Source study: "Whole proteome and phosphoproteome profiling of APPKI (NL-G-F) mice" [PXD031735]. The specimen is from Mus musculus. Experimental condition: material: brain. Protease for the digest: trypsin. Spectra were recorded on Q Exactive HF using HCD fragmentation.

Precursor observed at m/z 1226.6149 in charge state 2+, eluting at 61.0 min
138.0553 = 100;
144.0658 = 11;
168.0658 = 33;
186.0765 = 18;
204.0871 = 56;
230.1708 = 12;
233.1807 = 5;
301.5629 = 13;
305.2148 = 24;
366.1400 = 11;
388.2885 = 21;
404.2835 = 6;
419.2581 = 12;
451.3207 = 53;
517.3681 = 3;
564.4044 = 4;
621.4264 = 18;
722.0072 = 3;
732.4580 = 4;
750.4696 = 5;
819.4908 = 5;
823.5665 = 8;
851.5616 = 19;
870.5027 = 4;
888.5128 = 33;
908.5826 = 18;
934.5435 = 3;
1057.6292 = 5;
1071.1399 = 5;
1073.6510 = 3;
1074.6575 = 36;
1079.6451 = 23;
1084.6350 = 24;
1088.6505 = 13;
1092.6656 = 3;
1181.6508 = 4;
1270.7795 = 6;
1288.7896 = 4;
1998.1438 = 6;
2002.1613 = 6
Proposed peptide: (+304.21)-NK(+304.21)GPS(+79.97)PVS(+79.97)S(+79.97)EGIK(+304.21)
Certainty: 0.80
Precursor neutral mass: 2451.215 Da
Labelled peaks: 305.2148 [cleaved tag] | 419.2581 [b1] | 451.3207 [y1] | 564.4044 [y2] | 621.4264 [y3] | 732.4580 [y4-H2O] | 750.4696 [y4] | 819.4908 [y5-H3PO4] | 823.5665 [a2] | 851.5616 [b2] | 908.5826 [b3] | 1074.6575 [b5-H3PO4] | 1270.7795 [b7-H3PO4]